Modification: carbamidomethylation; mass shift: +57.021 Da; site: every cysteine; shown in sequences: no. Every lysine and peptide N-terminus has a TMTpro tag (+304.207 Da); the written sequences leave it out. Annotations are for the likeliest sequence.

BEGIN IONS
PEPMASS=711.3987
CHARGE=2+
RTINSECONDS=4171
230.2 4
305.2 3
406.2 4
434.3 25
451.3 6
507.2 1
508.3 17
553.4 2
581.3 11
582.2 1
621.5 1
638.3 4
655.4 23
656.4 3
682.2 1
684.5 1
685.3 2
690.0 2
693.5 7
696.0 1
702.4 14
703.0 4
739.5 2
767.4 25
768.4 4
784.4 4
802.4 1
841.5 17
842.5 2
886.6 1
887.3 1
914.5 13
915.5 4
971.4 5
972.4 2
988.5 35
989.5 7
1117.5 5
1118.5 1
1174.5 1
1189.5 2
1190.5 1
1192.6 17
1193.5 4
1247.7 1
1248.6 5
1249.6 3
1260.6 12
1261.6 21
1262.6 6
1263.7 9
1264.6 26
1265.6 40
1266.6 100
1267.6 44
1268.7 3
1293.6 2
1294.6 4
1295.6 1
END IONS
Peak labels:
y1+	451.3
y2+	508.3
y3+	655.4
y4+	784.4
y5+	841.5
y6+	988.5
b1+	434.3
b2+	581.3
b4+	767.4
b5+	914.5
b6+	971.4
a1+	406.2
a2+	553.4
precursor-H2O++	702.4
b2+ isotope	582.2
y3+ isotope	656.4
b4+ isotope	768.4
y5+ isotope	842.5
b5+ isotope	915.5
b6+ isotope	972.4
y6+ isotope	989.5
Possible identities: {"EFGEFGK": "99%"}
Precursor mass error: -1.3 ppm; Share of listed intensity explained: 39%

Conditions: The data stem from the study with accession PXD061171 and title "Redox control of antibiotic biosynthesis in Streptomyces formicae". Derived from Streptomyces formicae. Conditions of this sample: material: whole-cell biomass; medium: SFM agar; time: 5 days growth. Proteolysis: trypsin. Spectra were recorded on Orbitrap Eclipse using CID fragmentation. Low-resolution MS/MS; allow 0.5 m/z on fragment masses.